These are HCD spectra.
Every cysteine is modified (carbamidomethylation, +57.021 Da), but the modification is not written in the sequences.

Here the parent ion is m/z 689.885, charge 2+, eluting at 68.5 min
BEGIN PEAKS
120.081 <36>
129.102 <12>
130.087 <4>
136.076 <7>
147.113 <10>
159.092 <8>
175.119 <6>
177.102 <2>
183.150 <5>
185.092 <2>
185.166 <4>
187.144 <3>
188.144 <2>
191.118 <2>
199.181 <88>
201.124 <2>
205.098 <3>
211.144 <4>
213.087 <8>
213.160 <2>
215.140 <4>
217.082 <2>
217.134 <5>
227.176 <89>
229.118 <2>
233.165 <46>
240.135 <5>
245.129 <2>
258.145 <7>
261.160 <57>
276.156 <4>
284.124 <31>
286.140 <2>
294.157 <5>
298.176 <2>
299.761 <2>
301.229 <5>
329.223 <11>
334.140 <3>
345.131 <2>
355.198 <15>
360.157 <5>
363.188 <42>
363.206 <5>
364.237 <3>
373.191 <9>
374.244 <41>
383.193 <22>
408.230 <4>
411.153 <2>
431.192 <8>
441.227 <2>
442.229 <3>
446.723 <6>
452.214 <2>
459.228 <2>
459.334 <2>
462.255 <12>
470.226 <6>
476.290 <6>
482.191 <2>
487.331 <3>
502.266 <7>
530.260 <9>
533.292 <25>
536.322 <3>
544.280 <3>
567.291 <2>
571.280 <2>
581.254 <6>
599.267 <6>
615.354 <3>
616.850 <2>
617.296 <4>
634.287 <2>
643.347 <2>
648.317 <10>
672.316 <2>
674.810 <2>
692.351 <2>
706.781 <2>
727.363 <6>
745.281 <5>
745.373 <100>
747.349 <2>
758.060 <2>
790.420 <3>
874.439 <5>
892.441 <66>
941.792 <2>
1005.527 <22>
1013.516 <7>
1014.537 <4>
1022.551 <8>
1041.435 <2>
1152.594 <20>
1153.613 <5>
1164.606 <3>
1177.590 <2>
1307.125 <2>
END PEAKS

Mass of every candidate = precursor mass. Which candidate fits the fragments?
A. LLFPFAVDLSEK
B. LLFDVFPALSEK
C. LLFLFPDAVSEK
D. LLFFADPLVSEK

Answer: C (LLFLFPDAVSEK). b and y ions with a match: 7 for A, 7 for B, 15 for C and 8 for D.

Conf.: high
Peaks accounted for: y1 = 147.113, y2 = 276.156, y3 = 363.188, y4 = 462.255, y5 = 533.292, y6 = 648.317, y7 = 745.373, y7^2+ = 373.191, y8 = 892.441, y8^2+ = 446.723, y9 = 1005.527, y10 = 1152.594, b2 = 227.176, b3 = 374.244, b4 = 487.331, y1-H2O = 129.102, y1-NH3 = 130.087, y2-H2O = 258.145, y7-H2O = 727.363, y8-H2O = 874.439, a2 = 199.181, a4 = 459.334, internal PD-CO = 185.092, internal PD = 213.087, internal SE = 217.082, internal FP-CO = 217.134, internal LF-CO = 233.165, internal FP = 245.129, internal LF = 261.160, internal PDA = 284.124, internal DAV = 286.140, internal FPD = 360.157, internal PDAV = 383.193, internal FLF = 408.230, internal FPDA = 431.192, internal PDAVS = 470.226, internal PDAVSE = 599.267, imm(F) = 120.081